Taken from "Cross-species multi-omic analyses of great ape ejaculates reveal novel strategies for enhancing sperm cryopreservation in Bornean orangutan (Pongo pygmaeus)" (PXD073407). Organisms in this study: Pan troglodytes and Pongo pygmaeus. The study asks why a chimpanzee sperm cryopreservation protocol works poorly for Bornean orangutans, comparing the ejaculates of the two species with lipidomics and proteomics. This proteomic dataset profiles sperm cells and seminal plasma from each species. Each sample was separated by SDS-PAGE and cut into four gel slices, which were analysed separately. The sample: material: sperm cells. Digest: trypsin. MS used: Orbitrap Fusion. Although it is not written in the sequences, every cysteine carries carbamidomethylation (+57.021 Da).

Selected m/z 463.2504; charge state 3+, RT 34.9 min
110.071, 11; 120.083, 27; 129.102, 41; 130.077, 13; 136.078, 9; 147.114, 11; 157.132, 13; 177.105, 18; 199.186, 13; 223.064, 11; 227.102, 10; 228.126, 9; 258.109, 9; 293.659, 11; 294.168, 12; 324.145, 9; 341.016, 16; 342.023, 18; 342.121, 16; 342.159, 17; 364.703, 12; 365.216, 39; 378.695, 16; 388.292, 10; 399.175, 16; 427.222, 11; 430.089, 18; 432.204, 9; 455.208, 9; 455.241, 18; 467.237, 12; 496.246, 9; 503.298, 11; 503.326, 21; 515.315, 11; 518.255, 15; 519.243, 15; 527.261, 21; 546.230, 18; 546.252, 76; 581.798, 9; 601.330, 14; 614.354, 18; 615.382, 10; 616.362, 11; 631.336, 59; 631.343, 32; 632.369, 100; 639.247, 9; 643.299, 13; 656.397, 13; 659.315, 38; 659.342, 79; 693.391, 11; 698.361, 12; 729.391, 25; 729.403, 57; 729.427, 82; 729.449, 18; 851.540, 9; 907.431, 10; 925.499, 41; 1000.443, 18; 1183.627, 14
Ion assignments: 632.369 is y5+, 659.342 is b6+, 546.252 is b5+, 631.336 is a6+, 729.403 is y6+, 129.102 is y1-H2O+, 365.216 is y6++, 120.083 is imm. F, 503.326 is y4+, 1000.443 is b9+, 177.105 is a2+, 455.241 is internal HGFL, 614.354 is y5-H2O+, 342.159 is b3+, 378.695 is b7++, 399.175 is b4+, 518.255 is a5+, 1183.627 is y10+, 147.114 is y1+, 110.071 is imm. H, 388.292 is y3+, 227.102 is internal PE, 324.145 is b3-H2O+
Proposed peptides:
  GFHGFLPEDIKK (99%)
Chemical formula: C66H98N16O17
Intensity explained: 51%
Bond coverage: 9 of 11
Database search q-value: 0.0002
Precursor neutral mass: 1386.729 Da
Residues the ladder does not order: G1-F2, I10-K11